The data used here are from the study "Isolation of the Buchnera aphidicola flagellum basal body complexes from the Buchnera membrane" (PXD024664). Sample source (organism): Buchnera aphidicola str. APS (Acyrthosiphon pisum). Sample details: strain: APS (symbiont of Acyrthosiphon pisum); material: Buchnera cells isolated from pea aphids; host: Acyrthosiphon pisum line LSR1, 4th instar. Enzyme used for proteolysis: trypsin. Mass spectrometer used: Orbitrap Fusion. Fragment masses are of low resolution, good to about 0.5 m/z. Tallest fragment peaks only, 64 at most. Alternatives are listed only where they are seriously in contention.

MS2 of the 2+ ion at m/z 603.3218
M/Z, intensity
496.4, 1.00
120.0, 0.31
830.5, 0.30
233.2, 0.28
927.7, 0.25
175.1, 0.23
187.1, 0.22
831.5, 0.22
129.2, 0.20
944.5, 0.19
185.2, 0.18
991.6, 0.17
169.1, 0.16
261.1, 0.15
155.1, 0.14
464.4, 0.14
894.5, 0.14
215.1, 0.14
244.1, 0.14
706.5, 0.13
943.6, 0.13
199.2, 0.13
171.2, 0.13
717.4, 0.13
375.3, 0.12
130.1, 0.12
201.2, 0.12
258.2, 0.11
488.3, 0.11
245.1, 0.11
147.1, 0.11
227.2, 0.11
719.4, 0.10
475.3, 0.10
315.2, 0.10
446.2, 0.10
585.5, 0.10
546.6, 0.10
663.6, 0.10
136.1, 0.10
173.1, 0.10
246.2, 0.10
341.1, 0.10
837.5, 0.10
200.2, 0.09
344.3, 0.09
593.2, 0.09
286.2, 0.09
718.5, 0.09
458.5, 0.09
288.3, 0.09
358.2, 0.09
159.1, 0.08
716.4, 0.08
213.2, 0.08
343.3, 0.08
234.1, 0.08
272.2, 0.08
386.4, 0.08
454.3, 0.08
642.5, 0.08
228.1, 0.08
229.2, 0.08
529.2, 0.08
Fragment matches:
y9²⁺ 496.4
y1 175.1
y9 991.6
y8 894.5
b2 215.1
y6 706.5
y3 375.3
y4 446.2
y7 837.5
y5 593.2
y2 288.3
y3-NH3 358.2
Proposed peptide: ITPGMLM[Oxidation]ASLR 98%
Molecular formula: C51H92N14O15S2
Theoretical neutral mass: 1204.6308 Da
Mass error: -1.5 ppm
Bonds covered: 9 of 10
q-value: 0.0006
Protein match: Dihydroxy-acid dehydratase (ilvD, P57656)
Location: 125-135
Order taken from the database: I1-T2